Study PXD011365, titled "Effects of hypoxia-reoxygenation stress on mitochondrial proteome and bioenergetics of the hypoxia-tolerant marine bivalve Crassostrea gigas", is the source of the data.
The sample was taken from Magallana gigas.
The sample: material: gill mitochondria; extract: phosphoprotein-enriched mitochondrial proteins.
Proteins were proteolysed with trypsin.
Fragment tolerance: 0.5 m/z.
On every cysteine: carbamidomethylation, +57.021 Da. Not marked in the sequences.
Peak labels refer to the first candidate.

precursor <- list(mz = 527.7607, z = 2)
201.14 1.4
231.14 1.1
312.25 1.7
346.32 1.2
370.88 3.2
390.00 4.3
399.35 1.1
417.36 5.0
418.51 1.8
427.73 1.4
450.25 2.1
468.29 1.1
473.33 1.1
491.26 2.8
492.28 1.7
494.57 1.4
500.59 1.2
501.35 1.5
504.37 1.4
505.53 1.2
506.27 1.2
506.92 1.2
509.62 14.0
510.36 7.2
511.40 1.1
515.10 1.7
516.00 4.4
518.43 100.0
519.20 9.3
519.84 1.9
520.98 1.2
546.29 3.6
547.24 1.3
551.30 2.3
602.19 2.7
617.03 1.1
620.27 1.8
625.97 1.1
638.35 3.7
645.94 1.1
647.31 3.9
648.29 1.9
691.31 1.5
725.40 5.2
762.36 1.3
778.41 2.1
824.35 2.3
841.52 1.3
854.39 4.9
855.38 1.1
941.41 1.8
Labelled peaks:
- 450.25: y3 +FQR
- 551.30: y4 +T
- 638.35: y5 +S
- 725.40: y6 +S
- 854.39: y7 +E
- 417.36: b4
- 518.43: prec-H2O++
- 418.51: b4 13C
- 855.38: y7 13C
Peptide: LSESSTFQR
Confidence: 0.99
Chemical formula: C44H71N13O17
Calculated monoisotopic mass: 1053.5091 Da
Error: -2.1 ppm
Backbone bonds with an ion: 5 of 8
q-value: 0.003
Observed mass: 1053.507 Da